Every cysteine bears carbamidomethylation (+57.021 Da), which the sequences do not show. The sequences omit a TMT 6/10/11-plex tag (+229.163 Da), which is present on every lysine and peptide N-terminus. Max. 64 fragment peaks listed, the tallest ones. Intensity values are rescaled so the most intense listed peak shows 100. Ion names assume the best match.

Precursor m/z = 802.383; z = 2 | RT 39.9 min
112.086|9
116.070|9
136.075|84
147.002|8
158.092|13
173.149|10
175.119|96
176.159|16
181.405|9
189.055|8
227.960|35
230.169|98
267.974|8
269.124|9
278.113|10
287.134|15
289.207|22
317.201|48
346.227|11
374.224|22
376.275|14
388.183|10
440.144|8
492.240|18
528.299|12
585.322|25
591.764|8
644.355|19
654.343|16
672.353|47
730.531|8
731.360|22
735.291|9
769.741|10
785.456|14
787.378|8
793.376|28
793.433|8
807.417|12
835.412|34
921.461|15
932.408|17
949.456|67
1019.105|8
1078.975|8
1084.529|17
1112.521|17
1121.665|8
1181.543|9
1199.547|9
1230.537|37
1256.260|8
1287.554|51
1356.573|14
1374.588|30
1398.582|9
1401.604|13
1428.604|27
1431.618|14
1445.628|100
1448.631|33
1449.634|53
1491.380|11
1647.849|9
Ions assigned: tag ion at 230.169, y1 at 175.119, imm Y at 136.075, b8 at 949.456, y12 at 1287.554, b1 at 317.201, b6 at 672.353, y11 at 1230.537, b7 at 835.412, precursor-18^2+ at 793.376, b5 at 585.322, a1 at 289.207, b2 at 374.224, a6 at 644.355, y4 at 492.240, b9 at 1112.521, a9 at 1084.529, y7 at 932.408, b6-18 at 654.343, y2-17 at 287.134, a8 at 921.461, y1-17 at 158.092, b4 at 528.299, a7 at 807.417, a2 at 346.227, int. YN at 278.113, y3-17 at 388.183, b10-18 at 1181.543, imm R-17 at 112.086, int. GPGG at 269.124, b10 at 1199.547
Top hit: SGPGGSYNYSTER 99%
Modified residues: only the fixed ones
Explained intensity: 62%
Bond coverage: 10 of 12
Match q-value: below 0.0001
Residues the ladder does not order: P3-G4, T11-E12

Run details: Material from Drosophila melanogaster was analysed. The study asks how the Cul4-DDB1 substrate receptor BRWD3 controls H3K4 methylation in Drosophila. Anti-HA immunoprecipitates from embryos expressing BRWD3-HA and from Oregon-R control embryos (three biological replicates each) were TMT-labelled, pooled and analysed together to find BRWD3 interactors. Experimental condition: material: embryos; time: 18-24 h after egg laying; extract: anti-HA immunoprecipitation; mixed conditions: BRWD3-HA IP and Oregon-R control IP, 3 replicates each. Proteolysis: trypsin. Instrument = Orbitrap Fusion; fragmentation = HCD.